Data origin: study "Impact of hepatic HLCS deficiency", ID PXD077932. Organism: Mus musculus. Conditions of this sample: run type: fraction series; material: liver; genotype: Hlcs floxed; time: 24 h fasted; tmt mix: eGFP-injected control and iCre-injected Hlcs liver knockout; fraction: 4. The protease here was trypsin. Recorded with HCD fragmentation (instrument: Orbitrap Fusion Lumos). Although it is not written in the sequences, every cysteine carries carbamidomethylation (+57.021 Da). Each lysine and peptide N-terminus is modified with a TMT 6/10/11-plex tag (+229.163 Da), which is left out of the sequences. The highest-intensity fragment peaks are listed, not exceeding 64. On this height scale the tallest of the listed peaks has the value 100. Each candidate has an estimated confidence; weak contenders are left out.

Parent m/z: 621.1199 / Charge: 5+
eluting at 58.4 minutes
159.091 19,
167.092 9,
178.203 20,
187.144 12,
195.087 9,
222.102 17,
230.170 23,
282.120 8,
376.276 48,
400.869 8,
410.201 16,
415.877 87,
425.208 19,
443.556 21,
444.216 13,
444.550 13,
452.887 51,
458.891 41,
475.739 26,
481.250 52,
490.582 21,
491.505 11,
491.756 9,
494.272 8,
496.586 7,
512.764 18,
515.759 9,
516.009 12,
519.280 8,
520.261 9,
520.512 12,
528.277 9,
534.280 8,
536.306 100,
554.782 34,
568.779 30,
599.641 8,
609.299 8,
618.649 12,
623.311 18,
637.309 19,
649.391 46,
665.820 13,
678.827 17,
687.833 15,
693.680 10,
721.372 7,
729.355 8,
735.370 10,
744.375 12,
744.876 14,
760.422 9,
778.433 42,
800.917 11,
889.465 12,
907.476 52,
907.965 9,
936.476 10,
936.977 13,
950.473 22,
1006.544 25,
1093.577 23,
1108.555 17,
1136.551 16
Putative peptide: RCEAFGWHTIIVDGHSVEELCK, 99%
Calculated monoisotopic mass: 3100.5628 Da | Error: +0.1 ppm | Share of listed intensity explained: 58% | Source protein: Transketolase (Tkt, P40142) | Residues: 205-226 | Observed mass: 3100.563 Da | Stretches of unproven order: R1-G6, V12-D13
Peak annotations:
159.091 19 "W immonium",
167.092 9 "internal GH-28",
178.203 20 "none",
187.144 12 "none",
195.087 9 "internal GH",
222.102 17 "none",
230.170 23 "cleaved tag",
282.120 8 "internal GHS",
376.276 48 "y1",
400.869 8 "none",
410.201 16 "none",
415.877 87 "none",
425.208 19 "b8(3+)",
443.556 21 "none",
444.216 13 "none",
444.550 13 "none",
452.887 51 "none",
458.891 41 "b9(3+)",
475.739 26 "b6(2+)",
481.250 52 "none",
490.582 21 "none",
491.505 11 "none",
491.756 9 "none",
494.272 8 "none",
496.586 7 "b10(3+)",
512.764 18 "none",
515.759 9 "none",
516.009 12 "none",
519.280 8 "y2-17",
520.261 9 "none",
520.512 12 "none",
528.277 9 "none",
534.280 8 "b11(3+)",
536.306 100 "y2",
554.782 34 "none",
568.779 30 "b7(2+)",
599.641 8 "none",
609.299 8 "none",
618.649 12 "none",
623.311 18 "none",
637.309 19 "b8(2+)",
649.391 46 "y3",
665.820 13 "none",
678.827 17 "b9-18(2+)",
687.833 15 "b9(2+)",
693.680 10 "none",
721.372 7 "none",
729.355 8 "b4-17",
735.370 10 "b10-18(2+)",
744.375 12 "b10(2+)",
744.876 14 "b10(2+) 13C",
760.422 9 "y4-18",
778.433 42 "y4",
800.917 11 "b11(2+)",
889.465 12 "y5-18",
907.476 52 "y5",
907.965 9 "b13(2+)",
936.476 10 "b14(2+)",
936.977 13 "b14(2+) 13C",
950.473 22 "b6",
1006.544 25 "y6",
1093.577 23 "y7",
1108.555 17 "a7",
1136.551 16 "b7"